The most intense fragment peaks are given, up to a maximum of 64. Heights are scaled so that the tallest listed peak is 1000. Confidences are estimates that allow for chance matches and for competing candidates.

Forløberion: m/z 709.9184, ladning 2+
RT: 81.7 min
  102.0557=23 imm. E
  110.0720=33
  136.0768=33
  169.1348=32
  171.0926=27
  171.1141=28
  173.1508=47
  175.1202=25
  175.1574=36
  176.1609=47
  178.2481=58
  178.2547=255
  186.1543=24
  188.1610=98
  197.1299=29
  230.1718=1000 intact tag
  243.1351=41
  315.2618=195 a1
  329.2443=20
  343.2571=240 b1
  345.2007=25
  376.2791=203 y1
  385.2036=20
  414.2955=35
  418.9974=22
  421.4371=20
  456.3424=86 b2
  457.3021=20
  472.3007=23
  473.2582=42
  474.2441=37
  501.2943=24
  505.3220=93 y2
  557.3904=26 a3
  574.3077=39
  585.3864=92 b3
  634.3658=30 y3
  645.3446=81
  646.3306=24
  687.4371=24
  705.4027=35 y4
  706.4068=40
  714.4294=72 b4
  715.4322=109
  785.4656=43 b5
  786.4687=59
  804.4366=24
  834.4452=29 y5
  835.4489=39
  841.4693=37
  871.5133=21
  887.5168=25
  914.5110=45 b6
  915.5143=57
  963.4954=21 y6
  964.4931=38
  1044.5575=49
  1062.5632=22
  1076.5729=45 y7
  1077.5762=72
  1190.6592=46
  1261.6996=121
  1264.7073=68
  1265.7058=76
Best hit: [TMT6plex]-LLEEAEEK[TMT6plex]
P(correct): 99%
Other possibilities: none found
Mods: a TMT 6/10/11-plex tag on the N-terminus and a TMT 6/10/11-plex tag on K8; Formula: C57[13C]8H109N11[15N]2O21; Monoisotopic mass: 1417.8070 Da; Mass error: +10.7 ppm; Backbone bonds with an ion: 7 of 7; Protein: tRNA-2-methylthio-N(6)-dimethylallyladenosine synthase (miaB, Q24X58); Organism: Desulfitobacterium hafniense; Measured neutral mass: 1417.822 Da

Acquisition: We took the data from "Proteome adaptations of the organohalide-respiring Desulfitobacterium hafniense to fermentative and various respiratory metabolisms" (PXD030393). This sample is of Desulfitobacterium hafniense DCB-2 origin. Conditions of this sample: strain: DCB-2; material: cells; extract: OFF-Gel peptide fraction; fraction: 01. Digest: trypsin. Fragment spectra were generated by HCD and measured on Orbitrap Fusion Lumos.